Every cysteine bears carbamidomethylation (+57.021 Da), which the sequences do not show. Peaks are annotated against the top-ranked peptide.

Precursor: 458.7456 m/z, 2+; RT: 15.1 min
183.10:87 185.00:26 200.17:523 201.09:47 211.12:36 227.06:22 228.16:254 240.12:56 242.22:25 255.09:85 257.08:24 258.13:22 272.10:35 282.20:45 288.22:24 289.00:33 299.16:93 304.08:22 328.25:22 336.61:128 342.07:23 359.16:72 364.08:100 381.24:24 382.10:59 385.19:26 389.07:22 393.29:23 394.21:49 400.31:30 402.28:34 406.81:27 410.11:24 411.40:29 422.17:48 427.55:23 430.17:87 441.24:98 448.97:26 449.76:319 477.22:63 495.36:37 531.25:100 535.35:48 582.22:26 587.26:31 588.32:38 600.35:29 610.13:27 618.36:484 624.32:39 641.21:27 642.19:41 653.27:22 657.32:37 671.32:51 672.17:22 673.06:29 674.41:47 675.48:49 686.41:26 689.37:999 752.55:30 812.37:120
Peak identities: y7 = 689.37, a2 = 200.17, y6 = 618.36, precursor-18^2+ = 449.76, b2 = 228.16, y5 = 531.25, b3 = 299.16, y4 = 430.17, y2-17 = 255.09, y3 = 359.16, y7-18 = 671.32, b3-17 = 282.20, b2-17 = 211.12, y2 = 272.10, y6-18 = 600.35, y7-18 13C = 672.17
Plausible peptides:
1. NLASTASPR (confidence 0.99)
PTMs: none
Theoretical neutral mass: 915.4774 Da
Mass error: -0.8 ppm
Intensity explained: 63%
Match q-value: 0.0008
Protein: CTTNBP2 N-terminal-like protein (Cttnbp2nl, Q99LJ0)
Taxon: Mus musculus
Residues the ladder does not order: N1-L2, P8-R9

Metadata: Sample species: Mus musculus. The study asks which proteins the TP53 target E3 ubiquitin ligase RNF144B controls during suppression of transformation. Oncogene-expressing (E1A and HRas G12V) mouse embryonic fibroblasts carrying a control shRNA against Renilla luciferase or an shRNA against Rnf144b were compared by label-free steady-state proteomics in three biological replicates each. Proteins were subjected to digestion with trypsin. Which instrument and fragmentation? Orbitrap Eclipse and HCD. Fragment tolerance: 0.5 m/z.